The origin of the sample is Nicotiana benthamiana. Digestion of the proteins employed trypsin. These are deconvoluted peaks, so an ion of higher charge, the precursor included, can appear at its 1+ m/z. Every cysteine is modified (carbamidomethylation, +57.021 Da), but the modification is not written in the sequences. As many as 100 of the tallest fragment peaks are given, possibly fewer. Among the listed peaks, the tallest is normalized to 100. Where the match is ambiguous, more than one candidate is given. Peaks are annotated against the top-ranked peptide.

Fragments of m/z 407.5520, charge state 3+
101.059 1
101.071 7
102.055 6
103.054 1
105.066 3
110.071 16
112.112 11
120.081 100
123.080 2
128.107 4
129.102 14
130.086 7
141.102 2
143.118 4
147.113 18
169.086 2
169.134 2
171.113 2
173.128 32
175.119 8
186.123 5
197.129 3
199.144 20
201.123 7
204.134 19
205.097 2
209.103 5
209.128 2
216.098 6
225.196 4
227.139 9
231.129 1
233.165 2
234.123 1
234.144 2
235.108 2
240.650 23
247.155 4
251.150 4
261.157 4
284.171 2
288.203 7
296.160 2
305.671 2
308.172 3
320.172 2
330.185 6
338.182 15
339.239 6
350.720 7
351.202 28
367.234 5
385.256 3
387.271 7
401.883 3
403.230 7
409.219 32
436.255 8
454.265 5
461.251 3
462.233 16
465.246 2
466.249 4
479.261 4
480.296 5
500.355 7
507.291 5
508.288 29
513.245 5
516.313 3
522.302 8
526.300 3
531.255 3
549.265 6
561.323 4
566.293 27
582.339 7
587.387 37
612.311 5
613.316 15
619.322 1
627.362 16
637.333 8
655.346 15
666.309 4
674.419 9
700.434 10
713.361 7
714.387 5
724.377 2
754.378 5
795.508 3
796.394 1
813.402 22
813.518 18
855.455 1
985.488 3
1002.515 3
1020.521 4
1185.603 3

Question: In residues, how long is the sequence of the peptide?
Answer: Residues: 11.

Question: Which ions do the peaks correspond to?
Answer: y1 at 147.11, y2 at 204.13, y3 at 351.20, y4 at 479.26, y5 at 566.29, y6 at 713.36, y9 at 1020.52, b2 at 201.12, b3 at 338.18, b4 at 409.22, b5 at 508.29, y1-18 at 129.10, y1-17 at 130.09, y2-18 at 186.12, y4-18 at 461.25, y4-17 at 462.23, y5-17 at 549.27, y9-18 at 1002.52, b3-18 at 320.17, b7-18 at 724.38, a2 at 173.13, a5 at 480.30, internal-AV-28 at 143.12, internal-AV at 171.11, internal-FG at 205.10, internal-HA at 209.10, internal-SQ at 216.10, internal-FS at 235.11, internal-LH at 251.15, internal-HAV at 308.17, immonium Q at 101.07, immonium H at 110.07, immonium F at 120.08

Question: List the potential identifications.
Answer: SLHAVFSQFGK [almost certain]

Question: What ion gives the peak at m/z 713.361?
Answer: m/z 713.361 is identified as y6, representing the last 6 residues (FSQFGK), charge 1+.